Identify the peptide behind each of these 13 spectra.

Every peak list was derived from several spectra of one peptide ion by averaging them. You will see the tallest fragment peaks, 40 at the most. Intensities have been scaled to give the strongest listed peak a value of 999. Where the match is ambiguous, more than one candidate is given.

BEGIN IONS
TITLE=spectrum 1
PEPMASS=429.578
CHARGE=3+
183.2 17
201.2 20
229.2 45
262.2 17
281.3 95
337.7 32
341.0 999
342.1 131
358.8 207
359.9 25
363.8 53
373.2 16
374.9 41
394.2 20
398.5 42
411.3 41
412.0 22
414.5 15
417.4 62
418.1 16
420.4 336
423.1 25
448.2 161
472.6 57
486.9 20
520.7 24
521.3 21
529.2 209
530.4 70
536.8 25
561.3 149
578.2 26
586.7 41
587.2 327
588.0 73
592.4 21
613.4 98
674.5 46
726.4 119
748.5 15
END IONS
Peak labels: y4 (448.2) | y5 (561.3) | y5^2 (281.3) | y6 (674.5) | y6^2 (337.7) | b5 (613.4) | b6 (726.4) | b6^2 (363.8) | b7^2 (420.4) | b7-18^2 (411.3)
Ranking: {"KIEEIIIGEDK": "near certain"}
Backbone bonds with an ion: 3 of 10; Organism: Schizosaccharomyces pombe

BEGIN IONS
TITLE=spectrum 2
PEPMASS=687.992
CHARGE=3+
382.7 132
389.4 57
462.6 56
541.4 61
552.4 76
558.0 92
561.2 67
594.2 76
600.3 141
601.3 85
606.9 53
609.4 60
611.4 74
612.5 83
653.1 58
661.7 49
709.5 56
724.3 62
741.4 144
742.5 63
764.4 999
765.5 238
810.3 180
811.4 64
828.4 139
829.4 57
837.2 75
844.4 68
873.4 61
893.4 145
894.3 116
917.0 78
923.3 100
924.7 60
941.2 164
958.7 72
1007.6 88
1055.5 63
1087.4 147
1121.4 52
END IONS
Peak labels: y3 (389.4) | y6 (764.4) | y6^2 (382.7) | y7 (893.4) | y8 (1007.6) | y9 (1121.4) | y9^2 (561.2) | b7 (741.4) | b8 (828.4) | b10 (1055.5) | b17^2 (958.7) | y16-18^2 (917.0) | b7-17 (724.3) | b8-18 (810.3) | a6 (600.3) | b7 isotope (742.5) | y6 isotope (765.5) | b8 isotope (829.4)
Ranking: {"NPETGELSLNNEPDYIEK": "very likely"}
Backbone bonds with an ion: 8 of 17; Organism: Schizosaccharomyces pombe

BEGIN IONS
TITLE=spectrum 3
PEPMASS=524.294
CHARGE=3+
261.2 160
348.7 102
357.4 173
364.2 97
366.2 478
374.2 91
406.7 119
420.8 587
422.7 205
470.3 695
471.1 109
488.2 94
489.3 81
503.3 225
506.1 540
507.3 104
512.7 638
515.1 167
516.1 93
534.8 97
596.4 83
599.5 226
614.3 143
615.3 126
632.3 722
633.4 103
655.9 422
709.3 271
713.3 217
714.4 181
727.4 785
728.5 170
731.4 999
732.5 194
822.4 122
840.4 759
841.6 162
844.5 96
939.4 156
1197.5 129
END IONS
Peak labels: y2 (261.2) | y3 (374.2) | y4 (503.3) | y5 (632.3) | y6 (731.4) | y6^2 (366.2) | y7 (844.5) | y7^2 (422.7) | b7 (614.3) | b8 (727.4) | b8^2 (364.2) | b9 (840.4) | b9^2 (420.8) | b11^2 (534.8) | b12 (1197.5) | b12^2 (599.5) | b13^2 (655.9) | b5 or b10^2 (470.3) | y6-18 or b14^2 (713.3) | y5 isotope (633.4) | b8 isotope (728.5) | y6 isotope (732.5) | b9 isotope (841.6)
Ranking: {"SPATLGSLIVEELNK": "near certain"}
Backbone bonds with an ion: 7 of 14; Organism: Schizosaccharomyces pombe

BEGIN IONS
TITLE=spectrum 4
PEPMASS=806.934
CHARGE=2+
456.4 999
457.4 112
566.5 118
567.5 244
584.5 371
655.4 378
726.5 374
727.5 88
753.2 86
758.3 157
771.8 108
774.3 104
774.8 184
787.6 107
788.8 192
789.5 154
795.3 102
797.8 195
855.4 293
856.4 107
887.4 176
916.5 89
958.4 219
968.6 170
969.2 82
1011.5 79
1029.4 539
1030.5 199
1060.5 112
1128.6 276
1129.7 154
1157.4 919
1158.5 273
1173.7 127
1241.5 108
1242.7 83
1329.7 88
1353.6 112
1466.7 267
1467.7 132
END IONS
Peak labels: y4 (456.4) | y5 (584.5) | y6 (655.4) | y7 (726.5) | y8 (855.4) | y9 (968.6) | y10 (1128.6) | y11 (1241.5) | b6 (758.3) | b7 (887.4) | b8 (958.4) | b9 (1029.4) | b10 (1157.4) | b12 (1353.6) | b13 (1466.7) | b9-18 (1011.5) | precursor-18^2 (797.8) | y4 isotope (457.4) | y7 isotope (727.5) | y8 isotope (856.4) | b9 isotope (1030.5) | y10 isotope (1129.7) | b10 isotope (1158.5) | y11 isotope (1242.7) | b13 isotope (1467.7)
Ranking: {"LEEIC[Carbamidomethyl]LEAAQPVLK": "near certain"}
Backbone bonds with an ion: 10 of 13; Organism: Schizosaccharomyces pombe

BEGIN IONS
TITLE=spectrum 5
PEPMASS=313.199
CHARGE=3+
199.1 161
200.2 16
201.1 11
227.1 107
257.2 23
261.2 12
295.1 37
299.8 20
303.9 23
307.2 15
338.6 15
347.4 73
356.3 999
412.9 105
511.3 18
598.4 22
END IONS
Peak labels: y4 (511.3) | y5 (598.4) | y5^2 (299.8) | y6^2 (356.3) | y7^2 (412.9) | b2 (227.1) | y6-18^2 (347.4) | a2 (199.1)
Ranking: {"LILSLHNK": "near certain"}
Backbone bonds with an ion: 4 of 7; Organism: Schizosaccharomyces pombe

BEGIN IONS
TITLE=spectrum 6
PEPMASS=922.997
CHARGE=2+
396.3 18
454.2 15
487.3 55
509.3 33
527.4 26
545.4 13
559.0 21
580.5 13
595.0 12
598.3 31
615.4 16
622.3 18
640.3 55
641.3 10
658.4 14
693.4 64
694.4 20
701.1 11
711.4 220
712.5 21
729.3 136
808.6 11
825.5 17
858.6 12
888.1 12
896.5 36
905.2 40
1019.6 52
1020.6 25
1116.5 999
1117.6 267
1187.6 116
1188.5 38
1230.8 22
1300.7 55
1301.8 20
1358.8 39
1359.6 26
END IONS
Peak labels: y5 (487.3) | y6 (615.4) | y8 (825.5) | y10 (1019.6) | y11 (1116.5) | y11^2 (559.0) | y12 (1187.6) | y13 (1300.7) | b8 (729.3) | b13 (1230.8) | b14 (1358.8) | y6-17 (598.3) | b6-18 (527.4) | b7-18 (640.3) | b8-18 or y7-17 (711.4) | b7-18 isotope (641.3) | y12 isotope (1188.5) | y13 isotope (1301.8)
Ranking: {"SAEGSIIAPPPPLQPGASR": "very likely"}
Backbone bonds with an ion: 7 of 18; Organism: Schizosaccharomyces pombe

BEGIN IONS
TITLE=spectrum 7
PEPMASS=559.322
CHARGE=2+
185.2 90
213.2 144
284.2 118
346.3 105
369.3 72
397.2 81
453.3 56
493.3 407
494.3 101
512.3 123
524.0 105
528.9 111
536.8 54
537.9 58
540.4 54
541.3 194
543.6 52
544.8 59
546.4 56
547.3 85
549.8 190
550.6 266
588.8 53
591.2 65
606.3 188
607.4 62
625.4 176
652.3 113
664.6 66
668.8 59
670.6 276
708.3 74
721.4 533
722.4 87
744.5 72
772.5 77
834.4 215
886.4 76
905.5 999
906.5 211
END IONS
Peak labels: y3 (346.3) | y4 (493.3) | y5 (606.3) | y6 (721.4) | y7 (834.4) | y8 (905.5) | y8^2 (453.3) | b2 (213.2) | b3 (284.2) | b4 (397.2) | b5 (512.3) | b6 (625.4) | b7 (772.5) | b8 (886.4) | a2 (185.2) | a4 (369.3) | a7 (744.5) | precursor-18^2 (550.6) | y6 isotope (722.4) | y8 isotope (906.5)
Ranking: {"IVALDIFNGR": "near certain"}
Backbone bonds with an ion: 7 of 9

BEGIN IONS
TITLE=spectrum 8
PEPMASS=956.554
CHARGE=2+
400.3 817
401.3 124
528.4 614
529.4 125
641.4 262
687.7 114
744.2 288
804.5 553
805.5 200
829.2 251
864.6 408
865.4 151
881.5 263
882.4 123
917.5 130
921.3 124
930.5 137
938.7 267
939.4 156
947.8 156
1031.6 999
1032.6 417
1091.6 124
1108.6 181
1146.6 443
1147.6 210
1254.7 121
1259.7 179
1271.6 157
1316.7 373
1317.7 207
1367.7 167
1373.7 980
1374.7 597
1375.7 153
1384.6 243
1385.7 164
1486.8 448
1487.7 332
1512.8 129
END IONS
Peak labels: y4 (400.3) | y5 (528.4) | y6 (641.4) | y7 (804.5) | y8 (917.5) | y9 (1031.6) | y10 (1146.6) | y11 (1259.7) | y12 (1316.7) | y13 (1373.7) | y13^2 (687.7) | y14 (1486.8) | y14^2 (744.2) | y16^2 (829.2) | y17^2 (864.6) | b10 (881.5) | b12 (1108.6) | b13 (1271.6) | b15 (1512.8) | b12-17 (1091.6) | b13-17 (1254.7) | b14-17 (1367.7) | precursor-18^2 (947.8) | y4 isotope (401.3) | y5 isotope (529.4) | y7 isotope (805.5) | b10 isotope (882.4) | y9 isotope (1032.6) | y10 isotope (1147.6) | y12 isotope (1317.7) | y13 isotope (1374.7) | y14 isotope (1487.7)
Ranking: {"LAAGILGGLDNIYIKPGAR": "near certain"}
Backbone bonds with an ion: 13 of 18; Organism: Schizosaccharomyces pombe

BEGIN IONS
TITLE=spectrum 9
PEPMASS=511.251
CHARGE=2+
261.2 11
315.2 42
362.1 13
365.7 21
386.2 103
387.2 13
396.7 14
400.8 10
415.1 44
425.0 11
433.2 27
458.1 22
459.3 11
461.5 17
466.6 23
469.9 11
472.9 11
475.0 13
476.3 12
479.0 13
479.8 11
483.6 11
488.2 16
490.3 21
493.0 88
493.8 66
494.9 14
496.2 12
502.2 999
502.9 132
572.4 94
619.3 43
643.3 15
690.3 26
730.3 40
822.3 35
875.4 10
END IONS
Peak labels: y3 (315.2) | y4 (386.2) | y6 (572.4) | y8 (730.3) | y8^2 (365.7) | b4-17 (433.2) | b5-17 (490.3) | b6-17 (619.3) | b7-17 (690.3) | precursor-18^2 (502.2) | y4 isotope (387.2)
Ranking: {"QYSAGEAPAK": "near certain"}
Backbone bonds with an ion: 4 of 9; Organism: Schizosaccharomyces pombe

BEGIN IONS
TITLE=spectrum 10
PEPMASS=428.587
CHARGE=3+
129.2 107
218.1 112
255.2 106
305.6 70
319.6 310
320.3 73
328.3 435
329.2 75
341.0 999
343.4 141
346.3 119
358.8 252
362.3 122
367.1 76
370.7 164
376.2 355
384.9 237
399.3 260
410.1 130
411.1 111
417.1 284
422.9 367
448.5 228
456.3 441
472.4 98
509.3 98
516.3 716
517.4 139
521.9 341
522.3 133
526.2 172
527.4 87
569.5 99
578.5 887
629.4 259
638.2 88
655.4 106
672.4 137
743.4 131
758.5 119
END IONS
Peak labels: y2 (218.1) | y3 (346.3) | y5 (516.3) | y6 (629.4) | y7 (758.5) | y8^2 (448.5) | y9^2 (521.9) | y10^2 (578.5) | b4 (526.2) | b5 (655.4) | b5^2 (328.3) | b6^2 (384.9) | b4-17 (509.3) | b10^2 or y10-18^2 (569.5) | precursor-18^3 (422.9) | y5 isotope (517.4)
Ranking: {"KLFHELGIQAK": "near certain"}
Backbone bonds with an ion: 8 of 10; Organism: Schizosaccharomyces pombe

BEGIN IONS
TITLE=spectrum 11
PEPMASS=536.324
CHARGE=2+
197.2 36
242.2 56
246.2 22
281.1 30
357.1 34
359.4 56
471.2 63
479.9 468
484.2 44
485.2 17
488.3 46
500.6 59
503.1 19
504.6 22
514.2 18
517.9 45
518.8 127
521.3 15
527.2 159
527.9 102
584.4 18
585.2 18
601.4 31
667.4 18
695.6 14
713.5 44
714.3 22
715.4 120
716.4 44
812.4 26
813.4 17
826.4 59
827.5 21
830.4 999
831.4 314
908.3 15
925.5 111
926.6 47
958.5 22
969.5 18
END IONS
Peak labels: y2 (246.2) | y3 (359.4) | y4 (488.3) | y5 (601.4) | y6 (715.4) | y7 (830.4) | y8 (958.5) | y8^2 (479.9) | b2 (242.2) | b3 (357.1) | b4 (471.2) | b6 (713.5) | b7 (826.4) | b8 (925.5) | y7-18 (812.4) | precursor-18^2 (527.2) | y6 isotope (716.4) | b7 isotope (827.5) | y7 isotope (831.4) | b8 isotope (926.6)
Ranking: {"IKDNLEIVK": "near certain"}
Backbone bonds with an ion: 8 of 8; Organism: Schizosaccharomyces pombe

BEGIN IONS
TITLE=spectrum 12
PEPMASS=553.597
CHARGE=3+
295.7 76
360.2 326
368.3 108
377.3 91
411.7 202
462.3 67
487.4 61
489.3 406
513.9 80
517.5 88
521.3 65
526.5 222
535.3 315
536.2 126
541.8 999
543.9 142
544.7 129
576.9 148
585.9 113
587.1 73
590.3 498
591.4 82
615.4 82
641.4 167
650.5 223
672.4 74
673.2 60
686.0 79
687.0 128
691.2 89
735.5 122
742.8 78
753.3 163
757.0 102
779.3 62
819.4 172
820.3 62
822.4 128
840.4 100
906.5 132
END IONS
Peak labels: y3 (360.2) | y4 (489.3) | y5 (590.3) | y5^2 (295.7) | y6 (753.3) | y6^2 (377.3) | y7 (840.4) | y12^2 (687.0) | b6 (615.4) | b7 (672.4) | b8 (819.4) | b9 (906.5) | b10^2 (535.3) | b11^2 (585.9) | b12^2 (650.5) | b13^2 (686.0) | b14^2 (742.8) | y7-18 (822.4) | y7-18^2 (411.7) | y9-18^2 (513.9) | y14-18^2 (757.0) | b10-18^2 (526.5) | b11-18^2 (576.9) | b12-18^2 (641.4) | y5 isotope (591.4) | b8 isotope (820.3)
Ranking: {"KTGQAEGFSYTEANR": "near certain"}
Backbone bonds with an ion: 10 of 14; Organism: Schizosaccharomyces pombe

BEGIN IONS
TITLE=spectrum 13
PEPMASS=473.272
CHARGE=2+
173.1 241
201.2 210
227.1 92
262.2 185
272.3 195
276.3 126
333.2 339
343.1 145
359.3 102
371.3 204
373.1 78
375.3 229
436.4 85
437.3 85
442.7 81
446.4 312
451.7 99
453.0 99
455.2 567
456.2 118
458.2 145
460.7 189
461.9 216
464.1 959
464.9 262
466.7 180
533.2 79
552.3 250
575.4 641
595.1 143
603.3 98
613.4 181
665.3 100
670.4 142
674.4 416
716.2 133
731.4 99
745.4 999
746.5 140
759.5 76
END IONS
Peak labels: y2 (276.3) | y3 (333.2) | y4 (446.4) | y5 (575.4) | y6 (674.4) | y7 (745.4) | y7^2 (373.1) | b2 (201.2) | b3 (272.3) | b4 (371.3) | b6 (613.4) | b7 (670.4) | a2 (173.1) | precursor-18^2 (464.1) | y7 isotope (746.5)
Ranking: {"SLAVELGTR": "near certain"}
Backbone bonds with an ion: 6 of 8; Organism: Schizosaccharomyces pombe

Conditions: The sample was prepared from Schizosaccharomyces pombe. Dissociation method: CID. Fragments were measured at unit resolution, so match them within 0.5 m/z.